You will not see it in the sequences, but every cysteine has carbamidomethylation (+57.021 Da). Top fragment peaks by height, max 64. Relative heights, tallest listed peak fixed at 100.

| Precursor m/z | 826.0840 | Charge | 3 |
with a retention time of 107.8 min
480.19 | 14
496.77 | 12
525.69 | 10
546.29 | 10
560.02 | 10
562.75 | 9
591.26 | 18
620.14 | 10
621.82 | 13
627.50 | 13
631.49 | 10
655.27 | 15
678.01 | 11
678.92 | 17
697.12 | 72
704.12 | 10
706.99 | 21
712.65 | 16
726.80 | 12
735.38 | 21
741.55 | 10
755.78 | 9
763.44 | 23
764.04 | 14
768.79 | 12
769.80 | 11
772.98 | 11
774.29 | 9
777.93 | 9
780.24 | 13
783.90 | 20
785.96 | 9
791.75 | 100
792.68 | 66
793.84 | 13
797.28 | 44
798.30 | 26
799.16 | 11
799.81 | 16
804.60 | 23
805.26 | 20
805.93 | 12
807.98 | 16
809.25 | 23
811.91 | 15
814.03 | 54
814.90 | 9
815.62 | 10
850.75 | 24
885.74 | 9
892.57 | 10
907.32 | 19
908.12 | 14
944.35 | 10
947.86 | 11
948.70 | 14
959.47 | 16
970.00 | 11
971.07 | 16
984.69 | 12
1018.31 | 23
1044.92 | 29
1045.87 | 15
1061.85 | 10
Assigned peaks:
y7 631.49
y11++ 562.75
y14++ +DLA 712.65
y16++ +LY 850.75
y17++ +L 907.32
y18++ +K 971.07
y19+++ +F 697.12
y22+++ +GEN(+0.98) 797.28
Candidates, best first: {"SGEN(+0.98)FKLLYDLADQLHAAVGASR": "fair, 75%", "SGENFKLLYDLADQ(+0.98)LHAAVGASR": "speculative, 5%"}
Same sequence; the site is what is uncertain.
Neutral mass: 2475.230 Da

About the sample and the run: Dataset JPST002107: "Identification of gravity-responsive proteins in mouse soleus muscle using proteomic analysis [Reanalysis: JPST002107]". Organism: Mus musculus. Digest: trypsin. Acquired on LTQ Orbitrap Elite with CID. Fragments were measured at unit resolution, so match them within 0.5 m/z.